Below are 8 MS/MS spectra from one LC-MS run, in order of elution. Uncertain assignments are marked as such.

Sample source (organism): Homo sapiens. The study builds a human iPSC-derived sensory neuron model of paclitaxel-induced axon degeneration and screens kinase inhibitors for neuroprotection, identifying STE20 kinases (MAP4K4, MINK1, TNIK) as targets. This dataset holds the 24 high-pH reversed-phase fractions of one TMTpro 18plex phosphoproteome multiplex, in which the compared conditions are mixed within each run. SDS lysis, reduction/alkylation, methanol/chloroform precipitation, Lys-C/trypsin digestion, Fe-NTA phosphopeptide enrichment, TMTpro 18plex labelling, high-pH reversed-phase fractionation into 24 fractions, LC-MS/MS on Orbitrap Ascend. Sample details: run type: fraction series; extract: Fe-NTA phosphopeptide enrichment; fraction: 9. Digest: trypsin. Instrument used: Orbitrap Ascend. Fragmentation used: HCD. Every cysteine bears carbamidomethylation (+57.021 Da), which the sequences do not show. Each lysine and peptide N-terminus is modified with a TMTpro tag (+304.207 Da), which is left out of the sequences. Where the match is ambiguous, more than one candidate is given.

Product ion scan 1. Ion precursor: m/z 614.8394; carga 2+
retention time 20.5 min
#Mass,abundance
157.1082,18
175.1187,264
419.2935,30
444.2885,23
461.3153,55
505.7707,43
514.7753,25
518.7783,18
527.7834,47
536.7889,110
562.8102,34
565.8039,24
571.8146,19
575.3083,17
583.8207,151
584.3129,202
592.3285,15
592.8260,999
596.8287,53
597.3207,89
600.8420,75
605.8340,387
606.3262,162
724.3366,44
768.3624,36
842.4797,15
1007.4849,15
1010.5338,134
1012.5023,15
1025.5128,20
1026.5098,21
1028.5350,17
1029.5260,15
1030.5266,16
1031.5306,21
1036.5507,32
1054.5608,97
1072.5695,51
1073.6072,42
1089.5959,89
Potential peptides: no reliable match

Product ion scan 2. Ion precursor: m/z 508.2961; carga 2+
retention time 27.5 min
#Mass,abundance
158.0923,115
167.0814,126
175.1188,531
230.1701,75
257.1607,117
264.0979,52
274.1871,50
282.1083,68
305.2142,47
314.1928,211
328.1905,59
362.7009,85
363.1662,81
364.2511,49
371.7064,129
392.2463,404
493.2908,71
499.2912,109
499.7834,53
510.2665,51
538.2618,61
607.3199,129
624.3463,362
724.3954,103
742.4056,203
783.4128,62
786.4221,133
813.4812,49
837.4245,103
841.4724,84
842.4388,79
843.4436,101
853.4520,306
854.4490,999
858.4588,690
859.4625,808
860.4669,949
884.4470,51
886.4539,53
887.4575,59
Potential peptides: {"SPS[-18.0106]PSVR": "60%", "SPSPS[-18.0106]VR": "25%"}
Interpreted peaks (top candidate): 175.1188 [y1], 274.1871 [y2], 624.3463 [y6], 392.2463 [b1], 742.4056 [b5], 841.4724 [b6], 158.0923 [y1-NH3], 257.1607 [y2-NH3], 510.2665 [y5-NH3], 607.3199 [y6-NH3], 724.3954 [b5-H2O], 364.2511 [a1], 813.4812 [a6], 499.2912 [parent-H2O++], 499.7834 [parent-NH3++], 305.2142 [whole tag]

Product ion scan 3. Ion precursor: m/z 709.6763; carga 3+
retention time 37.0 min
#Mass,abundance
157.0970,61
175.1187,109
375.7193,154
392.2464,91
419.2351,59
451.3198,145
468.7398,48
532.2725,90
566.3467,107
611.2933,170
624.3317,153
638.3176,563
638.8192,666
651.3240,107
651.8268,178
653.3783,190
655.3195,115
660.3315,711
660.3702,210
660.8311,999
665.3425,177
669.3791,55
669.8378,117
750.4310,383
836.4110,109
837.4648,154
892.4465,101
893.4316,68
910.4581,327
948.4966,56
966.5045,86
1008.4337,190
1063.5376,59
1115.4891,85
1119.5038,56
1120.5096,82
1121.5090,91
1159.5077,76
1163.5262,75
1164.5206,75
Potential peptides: {"GSDTEASEGAEGLGGTDLR with an M+1 precursor": "55%", "EDLSSESSSNEVPWTR": "10%"}
Interpreted peaks (top candidate): 175.1187 [y1], 665.3425 [b4], 1120.5096 [b9-H2O], 1121.5090 [b9-H2O iso1]

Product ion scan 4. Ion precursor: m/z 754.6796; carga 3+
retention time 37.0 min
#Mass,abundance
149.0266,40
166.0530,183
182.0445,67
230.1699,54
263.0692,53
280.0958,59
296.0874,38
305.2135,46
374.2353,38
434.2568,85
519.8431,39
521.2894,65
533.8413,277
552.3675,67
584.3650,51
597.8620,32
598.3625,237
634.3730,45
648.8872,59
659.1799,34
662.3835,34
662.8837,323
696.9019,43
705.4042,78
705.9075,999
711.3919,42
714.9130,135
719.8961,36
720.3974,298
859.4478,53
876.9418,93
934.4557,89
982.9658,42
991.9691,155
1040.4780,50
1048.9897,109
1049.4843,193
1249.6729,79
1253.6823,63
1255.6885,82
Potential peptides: {"ESLKEEDES[-18.0106]DDDNM[+15.9949]": "75%", "ESLKEEDE[-18.0106]SDDDNM[+15.9949]": "5%"}
Interpreted peaks (top candidate): 166.0530 [y1], 280.0958 [y2], 434.2568 [b1], 521.2894 [b2], 634.3730 [b3], 533.8413 [b4++], 598.3625 [b5++], 662.8837 [b6++], 720.3974 [b7++], 876.9418 [b10++], 934.4557 [b11++], 991.9691 [b12++], 1048.9897 [b13++], 263.0692 [y2-NH3], 711.3919 [b7-H2O++], 982.9658 [b12-H2O++], 1040.4780 [b13-NH3++], 305.2135 [whole tag], 1049.4843 [b13++ iso1]

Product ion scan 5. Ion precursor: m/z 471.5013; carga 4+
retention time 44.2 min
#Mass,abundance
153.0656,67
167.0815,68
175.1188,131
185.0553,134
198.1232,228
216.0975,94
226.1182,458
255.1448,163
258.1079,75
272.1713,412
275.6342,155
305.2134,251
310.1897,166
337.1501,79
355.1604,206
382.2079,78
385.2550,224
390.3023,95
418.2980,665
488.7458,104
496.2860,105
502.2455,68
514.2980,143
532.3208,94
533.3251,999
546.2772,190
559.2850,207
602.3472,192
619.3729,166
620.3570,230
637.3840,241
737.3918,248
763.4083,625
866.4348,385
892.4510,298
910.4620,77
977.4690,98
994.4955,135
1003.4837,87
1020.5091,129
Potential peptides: {"LDSQPQETS[-18.0106]PELPR": "55%", "LDSQPQET[-18.0106]SPELPR": "30%"}
Interpreted peaks (top candidate): 175.1188 [y1], 272.1713 [y2], 385.2550 [y3], 514.2980 [y4], 910.4620 [y8], 418.2980 [b1], 533.3251 [b2], 620.3570 [b3], 255.1448 [y2-NH3], 496.2860 [y4-H2O], 763.4083 [y7-H2O], 382.2079 [y7-H2O++], 892.4510 [y8-H2O], 1020.5091 [y9-H2O], 559.2850 [y10-H2O++], 602.3472 [b3-H2O], 390.3023 [a1], 167.0815 [int S[-18.0106]P], 198.1232 [int QP-CO], 216.0975 [int SQ], 226.1182 [int QP], 258.1079 [int QE], 337.1501 [int PQE-H2O], 355.1604 [int PQE], 305.2134 [whole tag]

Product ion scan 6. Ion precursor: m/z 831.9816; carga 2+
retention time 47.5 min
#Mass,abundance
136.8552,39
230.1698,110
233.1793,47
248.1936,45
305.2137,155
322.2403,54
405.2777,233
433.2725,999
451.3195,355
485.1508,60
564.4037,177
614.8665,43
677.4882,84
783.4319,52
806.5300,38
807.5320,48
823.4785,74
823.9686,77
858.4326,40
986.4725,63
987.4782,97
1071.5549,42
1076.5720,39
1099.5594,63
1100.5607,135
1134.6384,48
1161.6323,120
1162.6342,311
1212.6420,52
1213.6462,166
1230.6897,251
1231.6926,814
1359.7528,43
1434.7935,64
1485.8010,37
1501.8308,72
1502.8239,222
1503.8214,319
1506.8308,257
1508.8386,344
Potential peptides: {"QPS[-18.0106]EEEIIK": "70%", "QPSEE[-18.0106]EIIK": "5%", "QPSE[-18.0106]EEIIK": "5%"}
Interpreted peaks (top candidate): 451.3195 [y1], 564.4037 [y2], 677.4882 [y3], 806.5300 [y4], 1230.6897 [y8], 433.2725 [b1], 986.4725 [b6], 1099.5594 [b7], 1212.6420 [b8], 405.2777 [a1], 305.2137 [whole tag]

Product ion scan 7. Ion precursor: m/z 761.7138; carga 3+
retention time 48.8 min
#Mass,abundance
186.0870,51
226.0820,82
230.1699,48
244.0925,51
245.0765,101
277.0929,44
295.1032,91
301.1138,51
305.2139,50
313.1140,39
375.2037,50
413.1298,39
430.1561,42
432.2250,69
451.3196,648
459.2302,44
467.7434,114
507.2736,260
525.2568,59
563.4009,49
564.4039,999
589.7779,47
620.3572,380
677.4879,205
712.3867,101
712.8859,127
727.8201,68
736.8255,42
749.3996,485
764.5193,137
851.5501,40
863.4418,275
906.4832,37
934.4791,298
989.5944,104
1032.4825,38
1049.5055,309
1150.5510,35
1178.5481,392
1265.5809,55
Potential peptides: {"SDIENADESS[+79.9663]SSILK": "90%", "SDIENADES[+79.9663]SSSILK": "5%"}
Explained intensity: 82% | Bonds covered: 13 of 14
Interpreted peaks (top candidate): 451.3196 [y1], 564.4039 [y2], 677.4879 [y3], 764.5193 [y4], 851.5501 [y5], 507.2736 [b2], 620.3572 [b3], 749.3996 [b4], 863.4418 [b5], 934.4791 [b6], 1049.5055 [b7], 1178.5481 [b8], 1265.5809 [b9], 1032.4825 [b7-NH3], 906.4832 [a6], 1150.5510 [a8], 186.0870 [int NA], 226.0820 [int EN-H2O], 244.0925 [int EN], 245.0765 [int DE], 301.1138 [int NAD], 430.1561 [int ENAD], 305.2139 [whole tag]

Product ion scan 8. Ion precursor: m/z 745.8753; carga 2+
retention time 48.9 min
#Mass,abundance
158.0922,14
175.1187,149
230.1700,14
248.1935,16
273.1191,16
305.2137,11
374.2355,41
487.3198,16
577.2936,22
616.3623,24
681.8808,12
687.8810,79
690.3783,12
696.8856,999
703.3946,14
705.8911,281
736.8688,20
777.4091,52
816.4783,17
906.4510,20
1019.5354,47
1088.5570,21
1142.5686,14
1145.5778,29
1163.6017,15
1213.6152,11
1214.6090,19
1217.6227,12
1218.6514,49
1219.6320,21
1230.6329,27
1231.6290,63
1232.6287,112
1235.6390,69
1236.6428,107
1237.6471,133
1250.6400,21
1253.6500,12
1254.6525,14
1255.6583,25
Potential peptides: {"S[+79.9663]LESISSIDR": "99%"}
Explained intensity: 56% | Bonds covered: 6 of 9
Interpreted peaks: 175.1187 [y1], 577.2936 [y5], 690.3783 [y6], 777.4091 [y7], 906.4510 [y8], 1019.5354 [y9], 158.0922 [y1-NH3], 273.1191 [y2-NH3], 487.3198 [b2-H3PO4], 616.3623 [b3-H3PO4], 703.3946 [b4-H3PO4], 816.4783 [b5-H3PO4], 1218.6514 [b9-H3PO4], 696.8856 [parent-H3PO4++], 736.8688 [parent-H2O++], 305.2137 [whole tag]